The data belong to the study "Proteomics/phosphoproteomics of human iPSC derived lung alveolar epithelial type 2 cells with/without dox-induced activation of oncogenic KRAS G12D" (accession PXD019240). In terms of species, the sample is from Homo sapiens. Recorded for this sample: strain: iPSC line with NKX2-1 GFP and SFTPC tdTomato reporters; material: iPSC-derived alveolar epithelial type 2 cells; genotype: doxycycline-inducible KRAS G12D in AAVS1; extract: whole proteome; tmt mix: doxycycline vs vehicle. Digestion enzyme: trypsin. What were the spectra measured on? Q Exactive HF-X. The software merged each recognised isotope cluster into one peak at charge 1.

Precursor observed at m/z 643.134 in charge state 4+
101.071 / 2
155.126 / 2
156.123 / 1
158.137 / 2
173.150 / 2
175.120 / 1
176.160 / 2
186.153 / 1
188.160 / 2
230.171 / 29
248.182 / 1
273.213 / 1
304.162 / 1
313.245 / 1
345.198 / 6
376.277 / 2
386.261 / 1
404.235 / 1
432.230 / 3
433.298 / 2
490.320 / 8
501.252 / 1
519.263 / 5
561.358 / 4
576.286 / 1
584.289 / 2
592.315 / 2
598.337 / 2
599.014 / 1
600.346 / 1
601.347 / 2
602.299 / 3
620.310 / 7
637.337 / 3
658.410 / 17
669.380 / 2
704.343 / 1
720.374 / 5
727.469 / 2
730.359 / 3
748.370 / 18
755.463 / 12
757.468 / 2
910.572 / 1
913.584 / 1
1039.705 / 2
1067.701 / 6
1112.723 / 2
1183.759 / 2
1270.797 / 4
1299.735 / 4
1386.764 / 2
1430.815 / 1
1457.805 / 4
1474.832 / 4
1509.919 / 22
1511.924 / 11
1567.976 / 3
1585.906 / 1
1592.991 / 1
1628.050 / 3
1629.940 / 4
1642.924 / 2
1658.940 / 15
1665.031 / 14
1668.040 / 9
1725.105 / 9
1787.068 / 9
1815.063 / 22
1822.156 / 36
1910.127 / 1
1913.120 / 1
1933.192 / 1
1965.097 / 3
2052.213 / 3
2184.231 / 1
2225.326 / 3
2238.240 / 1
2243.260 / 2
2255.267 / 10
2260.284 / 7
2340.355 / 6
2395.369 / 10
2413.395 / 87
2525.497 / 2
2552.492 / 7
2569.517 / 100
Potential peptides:
#1 [TMT6plex]-DSSTQPPK[TMT6plex]SAK[TMT6plex]PPAGGK[TMT6plex]	almost certain
Mods: a TMT 6/10/11-plex tag on the N-terminus, a TMT 6/10/11-plex tag on K8, a TMT 6/10/11-plex tag on K11 and a TMT 6/10/11-plex tag on K17
Calculated monoisotopic mass: 2568.5047 Da
Bonds covered: 16 of 16
Precursor neutral mass: 2568.507 Da
Stretches of unproven order: none
Fragment annotation:
  376.277 y1
  433.298 y2
  490.320 y3
  561.358 y4
  658.410 y5
  755.463 y6
  1112.723 y7
  1183.759 y8
  1270.797 y9
  1628.050 y10
  1725.105 y11
  1822.156 y12
  2225.326 y16
  345.198 b1
  432.230 b2
  519.263 b3
  620.310 b4
  748.370 b5
  1299.735 b8
  1386.764 b9
  1457.805 b10
  1815.063 b11
  1933.192 y13-NH3
  501.252 b3-H2O
  602.299 b4-H2O
  730.359 b5-H2O
  404.235 a2
  592.315 a4
  720.374 a5
  1787.068 a11
  2569.517 precursor
  1067.701 int(PPK[TMT6plex]SAK[TMT6plex])
  101.071 imm. Q
  230.171 intact tag